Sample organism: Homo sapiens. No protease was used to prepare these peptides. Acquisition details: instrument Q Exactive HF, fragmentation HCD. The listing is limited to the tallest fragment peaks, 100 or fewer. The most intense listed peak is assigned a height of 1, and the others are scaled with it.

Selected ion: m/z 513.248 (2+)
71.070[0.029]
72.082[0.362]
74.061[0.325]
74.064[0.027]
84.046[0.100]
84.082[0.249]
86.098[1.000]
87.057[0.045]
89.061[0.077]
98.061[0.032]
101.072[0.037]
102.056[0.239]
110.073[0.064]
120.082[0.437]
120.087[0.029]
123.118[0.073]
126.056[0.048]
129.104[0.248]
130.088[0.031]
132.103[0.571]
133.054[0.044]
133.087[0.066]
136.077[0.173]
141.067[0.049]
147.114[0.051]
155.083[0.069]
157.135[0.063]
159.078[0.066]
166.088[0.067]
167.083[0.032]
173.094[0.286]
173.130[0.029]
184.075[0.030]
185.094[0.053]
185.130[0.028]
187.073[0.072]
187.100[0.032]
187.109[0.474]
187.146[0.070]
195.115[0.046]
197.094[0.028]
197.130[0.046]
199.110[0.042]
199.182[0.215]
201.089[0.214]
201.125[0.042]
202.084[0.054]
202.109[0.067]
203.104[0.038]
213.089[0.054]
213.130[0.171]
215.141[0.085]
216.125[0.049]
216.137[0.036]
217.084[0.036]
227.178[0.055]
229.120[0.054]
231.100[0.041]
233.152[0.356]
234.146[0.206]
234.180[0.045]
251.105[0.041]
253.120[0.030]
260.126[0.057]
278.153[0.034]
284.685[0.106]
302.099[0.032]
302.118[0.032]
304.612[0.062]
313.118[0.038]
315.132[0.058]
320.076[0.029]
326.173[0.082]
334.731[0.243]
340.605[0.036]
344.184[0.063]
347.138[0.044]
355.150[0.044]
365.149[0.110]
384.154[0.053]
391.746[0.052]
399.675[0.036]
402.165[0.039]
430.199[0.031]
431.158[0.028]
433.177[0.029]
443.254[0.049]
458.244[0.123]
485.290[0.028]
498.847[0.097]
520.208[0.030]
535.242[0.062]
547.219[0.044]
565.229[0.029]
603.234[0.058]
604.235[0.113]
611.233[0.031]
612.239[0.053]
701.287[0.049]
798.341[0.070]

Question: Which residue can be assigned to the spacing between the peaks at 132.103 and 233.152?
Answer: A gap of 101.049 fits threonine (T), residue mass 101.048.

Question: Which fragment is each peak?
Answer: 132.103 = y1 +L, 233.152 = y2 +T, 201.089 = b2 +AE, 315.132 = b3 +N, 402.165 = b4 +S, 565.229 = b5 +Y, 215.141 = y2-H2O, 344.184 = y3-H2O, 443.254 = y4-H2O, 384.154 = b4-H2O, 547.219 = b5-H2O, 173.094 = a2, 347.138 = int. NSY-H2O, 365.149 = int. NSY, 72.082 = imm. V, 74.061 = imm. T, 84.046 = imm. E-H2O, 86.098 = imm. L/I, 87.057 = imm. N, 102.056 = imm. E, 136.077 = imm. Y

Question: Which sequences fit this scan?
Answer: {"AENSYVETL": "almost certain"}

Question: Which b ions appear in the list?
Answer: b2, b3, b4 and b5.